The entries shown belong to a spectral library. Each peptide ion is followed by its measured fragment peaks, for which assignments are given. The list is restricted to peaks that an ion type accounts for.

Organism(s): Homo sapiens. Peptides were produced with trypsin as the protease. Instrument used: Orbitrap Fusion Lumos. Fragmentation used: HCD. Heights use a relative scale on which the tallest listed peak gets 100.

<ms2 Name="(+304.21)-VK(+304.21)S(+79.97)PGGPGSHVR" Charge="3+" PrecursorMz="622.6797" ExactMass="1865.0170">
<mz>110.071 158.092 175.119 274.187 305.215 376.288 404.283 411.246 418.796 453.307 590.021 652.353 682.889 709.374 747.936 766.394 846.421 863.447 932.468</mz>
<I>7 6 44 7 23 13 20 5 7 46 76 17 14 12 6 8 8 100 17</I>
<ann>"Imm-H" "y1-NH3+" "y1+" "y2+" "whole tag" "a1+" "b1+" "y3+" "b2++" "b3-H3PO4++" "p-H3PO4+++" "y6+" "y11-H3PO4++" "y7+" "b10-H3PO4++" "y8+" "y9-NH3+" "y9+" "y10-H3PO4+"</ann>
</ms2>
Conf.: high

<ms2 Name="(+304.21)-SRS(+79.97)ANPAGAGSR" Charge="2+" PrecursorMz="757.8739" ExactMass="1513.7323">
<mz>112.087 175.119 262.151 305.214 319.173 390.209 392.248 447.231 548.348 615.321 617.369 621.829 708.885 729.362 748.867 749.361 800.401 802.448 869.422 967.397</mz>
<I>2 9 1 2 2 1 2 2 2 6 3 2 100 2 2 2 6 3 8 1</I>
<ann>"Imm-R-NH3" "y1+" "y2+" "whole tag" "y3+" "y4+" "b1+" "y5+" "b2+" "y7+" "b3-H3PO4+" "b11-H3PO4++" "p-H3PO4++" "y8+" "p-H2O++" "p-NH3++" "y9+" "b5-H3PO4+" "y10-H3PO4+" "y10+"</ann>
</ms2>
Conf.: high

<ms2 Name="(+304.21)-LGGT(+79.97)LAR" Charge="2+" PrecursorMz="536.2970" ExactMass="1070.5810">
<mz>112.087 157.108 158.092 175.119 229.130 246.156 305.215 342.214 359.240 390.304 418.299 442.278 475.320 487.310 499.299 532.342 556.320 615.379 728.463 799.499</mz>
<I>2 1 5 26 5 4 8 1 8 3 7 1 3 100 1 5 7 11 8 4</I>
<ann>"Imm-R-NH3" "y1-H2O+" "y1-NH3+" "y1+" "y2-NH3+" "y2+" "whole tag" "y3-NH3+" "y3+" "a1+" "b1+" "y4-H3PO4+" "b2+" "p-H3PO4++" "y5-H3PO4+" "b3+" "y6-H3PO4+" "b4-H3PO4+" "b5-H3PO4+" "b6-H3PO4+"</ann>
</ms2>
Conf.: high

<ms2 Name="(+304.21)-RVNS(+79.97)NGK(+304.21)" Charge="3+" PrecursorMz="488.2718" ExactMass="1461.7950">
<mz>112.087 231.161 305.214 337.717 372.228 451.320 455.612 457.759 508.341 543.357 605.356 622.384 657.401 904.517</mz>
<I>17 19 66 10 22 100 30 8 27 10 29 8 8 7</I>
<ann>"Imm-R-NH3" "b1++" "whole tag" "b3++" "b4-H3PO4++" "y1+" "p-H3PO4+++" "b6-H3PO4++" "y2+" "b2-NH3+" "y3-NH3+" "y3+" "b3-NH3+" "y6-H3PO4+"</ann>
</ms2>
Conf.: high